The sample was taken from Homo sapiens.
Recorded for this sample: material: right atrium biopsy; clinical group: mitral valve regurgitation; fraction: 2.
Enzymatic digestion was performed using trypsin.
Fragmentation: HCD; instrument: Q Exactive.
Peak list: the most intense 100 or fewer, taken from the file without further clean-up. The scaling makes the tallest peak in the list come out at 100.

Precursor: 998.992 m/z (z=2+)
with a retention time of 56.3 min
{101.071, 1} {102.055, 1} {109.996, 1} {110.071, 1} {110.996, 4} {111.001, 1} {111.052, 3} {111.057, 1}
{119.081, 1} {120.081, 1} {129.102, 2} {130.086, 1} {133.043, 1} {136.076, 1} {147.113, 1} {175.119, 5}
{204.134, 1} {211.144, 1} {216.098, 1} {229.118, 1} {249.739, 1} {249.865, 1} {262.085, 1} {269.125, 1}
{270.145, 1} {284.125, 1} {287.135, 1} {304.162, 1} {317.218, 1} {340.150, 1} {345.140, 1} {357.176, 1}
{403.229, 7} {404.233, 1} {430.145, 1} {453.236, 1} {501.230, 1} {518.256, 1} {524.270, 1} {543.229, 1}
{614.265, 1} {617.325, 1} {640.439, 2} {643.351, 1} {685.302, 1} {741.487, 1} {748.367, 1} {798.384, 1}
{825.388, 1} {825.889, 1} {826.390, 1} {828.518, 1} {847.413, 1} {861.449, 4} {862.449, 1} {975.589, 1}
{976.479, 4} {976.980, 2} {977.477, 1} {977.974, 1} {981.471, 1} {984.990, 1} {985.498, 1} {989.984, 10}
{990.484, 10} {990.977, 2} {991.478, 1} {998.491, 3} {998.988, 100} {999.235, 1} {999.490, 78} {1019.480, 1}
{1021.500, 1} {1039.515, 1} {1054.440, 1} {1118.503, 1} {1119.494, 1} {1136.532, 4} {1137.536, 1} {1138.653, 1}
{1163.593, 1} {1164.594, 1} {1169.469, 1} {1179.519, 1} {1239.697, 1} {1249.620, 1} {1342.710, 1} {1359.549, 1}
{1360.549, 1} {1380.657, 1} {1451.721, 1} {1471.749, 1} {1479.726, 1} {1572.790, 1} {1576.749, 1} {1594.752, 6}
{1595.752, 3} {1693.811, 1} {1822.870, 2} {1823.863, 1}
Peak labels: 175.119 [y1 +R], 304.162 [y2 +E], 403.229 [y3 +V], 518.256 [y4 +D], 617.325 [y5 +V], 748.367 [y6 +M], 861.449 [y7 +L], 976.479 [y8 +D], 1021.500 [b8], 1136.532 [b9 +D], 1249.620 [b10 +L], 1380.657 [b11 +M], 1479.726 [b12 +V], 1594.752 [b13 +D], 1693.811 [b14 +V], 847.413 [b14++], 1822.870 [b15 +E], 287.135 [y2-NH3], 501.230 [y4-NH3], 1576.749 [b13-H2O], 1451.721 [a12], 989.984 [precursor-H2O++], 998.988 [precursor++], 229.118 [int DL], 357.176 [int LQ(+0.98)N], 102.055 [imm E], 110.071 [imm H], 404.233 [y3 M+1], 862.449 [y7 M+1], 977.477 [y8 M+1], 990.484 [precursor-H2O++ M+1], 990.977 [precursor-H2O++ M+2], 991.478 [precursor-H2O++ M+3], 999.490 [precursor++ M+1], 1137.536 [b9 M+1], 1595.752 [b13 M+1], 1823.863 [b15 M+1]
Assignment: HRLQ(+0.98)NEIEDLMVDVER
ID confidence: 55%
Close rivals: HRLQN(+0.98)EIEDLMVDVER (30%)